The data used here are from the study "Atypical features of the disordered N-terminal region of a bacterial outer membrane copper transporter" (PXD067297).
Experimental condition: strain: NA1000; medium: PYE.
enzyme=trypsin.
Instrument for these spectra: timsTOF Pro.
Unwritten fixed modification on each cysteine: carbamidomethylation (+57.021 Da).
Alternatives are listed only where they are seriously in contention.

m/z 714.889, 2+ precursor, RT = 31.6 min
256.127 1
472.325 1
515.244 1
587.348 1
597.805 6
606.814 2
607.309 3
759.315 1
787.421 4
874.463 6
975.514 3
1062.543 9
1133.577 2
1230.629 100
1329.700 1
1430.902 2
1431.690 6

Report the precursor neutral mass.
1427.763 Da, which is the difference m/z − 1.00728 multiplied by 2.

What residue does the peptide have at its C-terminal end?
R, arginine.

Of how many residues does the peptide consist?
Number of residues: 14.

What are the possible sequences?
VVPASTSAEDILAR
Assignment confidence: 99%

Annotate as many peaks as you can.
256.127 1 PAS internal
472.325 1 y4
515.244 1 PASTSA internal
587.348 1 y5
597.805 6 ?
606.814 2 y12-H2O++
607.309 3 y12-NH3++
759.315 1 ?
787.421 4 y7
874.463 6 y8
975.514 3 y9
1062.543 9 y10
1133.577 2 y11
1230.629 100 y12
1329.700 1 y13
1430.902 2 ?
1431.690 6 ?